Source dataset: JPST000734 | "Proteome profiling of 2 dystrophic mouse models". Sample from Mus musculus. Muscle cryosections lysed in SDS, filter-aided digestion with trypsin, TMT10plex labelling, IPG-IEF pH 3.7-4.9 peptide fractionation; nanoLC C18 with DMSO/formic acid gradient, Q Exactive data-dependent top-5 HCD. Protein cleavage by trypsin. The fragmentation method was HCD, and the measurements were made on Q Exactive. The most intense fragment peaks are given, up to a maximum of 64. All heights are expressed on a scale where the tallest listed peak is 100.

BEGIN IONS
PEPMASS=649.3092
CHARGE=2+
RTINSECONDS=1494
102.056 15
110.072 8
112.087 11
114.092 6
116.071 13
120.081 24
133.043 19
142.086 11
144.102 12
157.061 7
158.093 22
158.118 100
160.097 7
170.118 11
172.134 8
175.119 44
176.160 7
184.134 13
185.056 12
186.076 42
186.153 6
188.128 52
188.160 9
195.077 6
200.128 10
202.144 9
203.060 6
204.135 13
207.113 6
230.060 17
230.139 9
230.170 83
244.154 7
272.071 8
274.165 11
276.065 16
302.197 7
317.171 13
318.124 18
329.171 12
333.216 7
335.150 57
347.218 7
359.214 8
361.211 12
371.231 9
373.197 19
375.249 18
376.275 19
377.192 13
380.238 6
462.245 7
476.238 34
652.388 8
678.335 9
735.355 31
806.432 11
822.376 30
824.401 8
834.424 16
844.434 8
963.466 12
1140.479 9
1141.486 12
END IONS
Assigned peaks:
* 102.056 = imm. E
* 112.087 = imm. R-NH3
* 133.043 = imm. C(cam)
* 158.093 = y1-NH3
* 175.119 = y1
* 230.170 = cleaved tag
* 318.124 = y2-NH3
* 333.216 = a1
* 335.150 = y2
* 361.211 = b1
* 476.238 = b2
* 678.335 = b4
* 735.355 = b5
* 806.432 = a6
* 822.376 = y7
* 834.424 = b6
* 963.466 = b7
Top hit: (+229.16)-MDTTGVEC(+57.02)R - confident, 99%
PTMs: a TMT 6/10/11-plex tag on the N-terminus and carbamidomethylation on C8
Theoretical neutral mass: 1296.6005 Da
Matched intensity: 40%
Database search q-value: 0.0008
Source protein: Adenylate cyclase type 9 (Adcy9, P51830)
Residues: 1197-1205
Organism: Mus musculus